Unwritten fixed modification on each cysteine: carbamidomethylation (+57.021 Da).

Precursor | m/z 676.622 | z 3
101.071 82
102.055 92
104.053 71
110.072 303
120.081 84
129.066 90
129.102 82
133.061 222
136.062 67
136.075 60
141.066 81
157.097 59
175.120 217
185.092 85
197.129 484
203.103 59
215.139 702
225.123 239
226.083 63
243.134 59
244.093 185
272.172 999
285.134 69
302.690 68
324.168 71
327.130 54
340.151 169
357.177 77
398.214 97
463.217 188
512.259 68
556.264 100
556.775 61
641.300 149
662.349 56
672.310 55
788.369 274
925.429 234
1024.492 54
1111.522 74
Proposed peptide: ELDQTTMSVHFENGS(ph)PR - high, 99%
Modified residues: phosphorylation on S15
Chemical formula: C81H127N24O33PS
Calculated mass: 2026.8456 Da
Explained intensity: 77%
Backbone bonds with an ion: 3 of 16
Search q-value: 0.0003
Protein: Nucleoporin Nup159/Nup146 N-terminal domain-containing protein (NCU08604, Q7SDF8)
Position in protein: 973-989
Measured neutral mass: 2026.844 Da
Annotation: {"101.071": "imm(Q)", "102.055": "a1", "104.053": "imm(M)", "110.072": "imm(H)", "120.081": "imm(F)", "175.120": "y1", "185.092": "internal-TT-H2O", "203.103": "internal-TT", "215.139": "a2", "225.123": "b2-H2O", "243.134": "b2", "244.093": "internal-DQ", "272.172": "y2", "285.134": "internal-HF", "324.168": "internal-SVH", "340.151": "b3-H2O", "357.177": "internal-LDQ", "398.214": "y4-H3PO4", "463.217": "y8-H3PO4++", "512.259": "y5-H3PO4", "556.264": "y10-H3PO4++", "641.300": "y6-H3PO4", "672.310": "y12-H3PO4++", "788.369": "y7-H3PO4", "925.429": "y8-H3PO4", "1024.492": "y9-H3PO4", "1111.522": "y10-H3PO4"}

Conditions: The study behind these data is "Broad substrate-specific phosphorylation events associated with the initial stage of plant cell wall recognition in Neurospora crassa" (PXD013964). Source species: Neurospora crassa. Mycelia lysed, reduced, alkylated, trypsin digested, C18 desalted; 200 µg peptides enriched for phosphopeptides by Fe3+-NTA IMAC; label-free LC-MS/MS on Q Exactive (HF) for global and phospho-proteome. The sample: strain: FGSC 2489; genotype: wild type; medium: Vogel's salts, pre-grown on 2% sucrose; treatment: D-xylose; dose: 2 mM; time: 2 minute; extract: IMAC phosphopeptide enrichment. Proteolysis: trypsin.